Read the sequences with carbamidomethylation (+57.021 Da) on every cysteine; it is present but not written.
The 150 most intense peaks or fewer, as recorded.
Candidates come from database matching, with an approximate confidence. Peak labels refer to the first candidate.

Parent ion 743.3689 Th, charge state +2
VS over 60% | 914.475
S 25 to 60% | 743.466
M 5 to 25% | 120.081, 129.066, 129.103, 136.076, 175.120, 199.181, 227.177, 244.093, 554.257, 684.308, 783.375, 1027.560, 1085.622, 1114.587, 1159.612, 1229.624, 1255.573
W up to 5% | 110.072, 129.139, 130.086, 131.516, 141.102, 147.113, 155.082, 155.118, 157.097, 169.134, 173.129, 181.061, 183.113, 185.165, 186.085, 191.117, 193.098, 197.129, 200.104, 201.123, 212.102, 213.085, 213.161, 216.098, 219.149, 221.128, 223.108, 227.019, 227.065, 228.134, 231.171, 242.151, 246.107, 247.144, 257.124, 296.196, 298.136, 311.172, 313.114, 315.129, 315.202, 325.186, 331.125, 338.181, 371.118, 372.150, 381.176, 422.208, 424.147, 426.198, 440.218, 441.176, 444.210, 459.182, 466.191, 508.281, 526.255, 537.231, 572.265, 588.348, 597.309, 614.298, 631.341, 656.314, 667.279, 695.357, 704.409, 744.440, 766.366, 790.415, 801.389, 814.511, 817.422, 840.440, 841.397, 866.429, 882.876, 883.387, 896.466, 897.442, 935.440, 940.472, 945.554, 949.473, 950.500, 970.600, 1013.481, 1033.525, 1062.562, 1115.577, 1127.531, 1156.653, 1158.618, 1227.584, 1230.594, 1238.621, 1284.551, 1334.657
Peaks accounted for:
231.171: y2 +VL
631.341: y5 +RDE
817.422: y6 +W
914.475: y7 +P
1027.560: y8 +I
1114.587: y9 +S
1229.624: y10 +D
129.066: b2 +GA
257.124: b3 +Q
372.150: b4 +D
459.182: b5 +S
572.265: b6 +I
1255.573: b11
213.161: y2-18
896.466: y7-18
897.442: y7-17
441.176: b5-18
554.257: b6-18
1227.584: a11
173.129: internal SI-28
183.113: internal SI-18
200.104: internal AQ
201.123: internal SI
216.098: internal QD-28
244.093: internal QD
313.114: internal QDS-18
315.129: internal AQD
331.125: internal QDS
444.210: internal QDSI
684.308: internal PWRDE
783.375: internal PWRDEV
What it could be:
1. GAQDSIPWRDEVL [almost certain, 99%]
Chemical formula: C65H100N18O22 | Error: -1.8 ppm | Share of listed intensity explained: 49% | Bond coverage: 8 of 12 | Order not fixed by the main ion series: G1-A2, R9-E11, V12-L13

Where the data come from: Biological source: Verticillium dahliae JR2. Conditions of this sample: strain: JR2; material: mycelium; medium: potato dextrose medium; time: 72 h growth; extract: GFP-Trap affinity pull-down. Digestion protease: trypsin. Spectra from Q Exactive HF. Peaks come from MaxQuant's processed lists, in which most multiply charged fragments are given as 1+.